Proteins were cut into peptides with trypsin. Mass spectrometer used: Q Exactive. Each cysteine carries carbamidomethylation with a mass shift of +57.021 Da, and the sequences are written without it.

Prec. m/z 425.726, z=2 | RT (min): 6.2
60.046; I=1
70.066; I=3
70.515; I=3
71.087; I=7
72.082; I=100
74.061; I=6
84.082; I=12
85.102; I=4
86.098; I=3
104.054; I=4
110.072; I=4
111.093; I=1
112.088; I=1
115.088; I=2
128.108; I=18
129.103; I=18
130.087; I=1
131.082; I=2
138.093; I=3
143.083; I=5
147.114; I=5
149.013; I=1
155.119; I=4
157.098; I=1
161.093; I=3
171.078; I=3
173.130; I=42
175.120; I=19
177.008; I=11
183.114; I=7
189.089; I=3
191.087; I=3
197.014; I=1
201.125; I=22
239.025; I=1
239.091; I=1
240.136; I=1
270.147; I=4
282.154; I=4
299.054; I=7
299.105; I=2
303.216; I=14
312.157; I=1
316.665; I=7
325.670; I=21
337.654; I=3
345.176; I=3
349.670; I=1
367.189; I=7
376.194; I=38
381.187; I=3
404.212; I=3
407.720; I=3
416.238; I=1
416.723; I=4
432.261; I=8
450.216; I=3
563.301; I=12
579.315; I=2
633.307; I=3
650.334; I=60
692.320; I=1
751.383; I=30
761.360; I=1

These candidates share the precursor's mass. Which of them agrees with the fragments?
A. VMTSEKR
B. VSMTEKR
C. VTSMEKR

Answer: C
Count of matched b and y ions: 5 for A, 5 for B and 10 for C.

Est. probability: 0.99
Peak labels: 175.120 (y1), 303.216 (y2), 432.261 (y3), 563.301 (y4), 282.154 (y4 2+), 650.334 (y5), 325.670 (y5 2+), 751.383 (y6), 376.194 (y6 2+), 201.125 (b2), 633.307 (y5-NH3), 316.665 (y5-H2O 2+), 367.189 (y6-H2O 2+), 183.114 (b2-H2O), 270.147 (b3-H2O), 173.130 (a2), 416.723 (parent-H2O 2+), 161.093 (int(TS-CO)), 171.078 (int(TS-H2O)), 189.089 (int(TS)), 60.046 (imm. S), 72.082 (imm. V), 74.061 (imm. T), 84.082 (imm. K-NH3), 104.054 (imm. M), 112.088 (imm. R-NH3)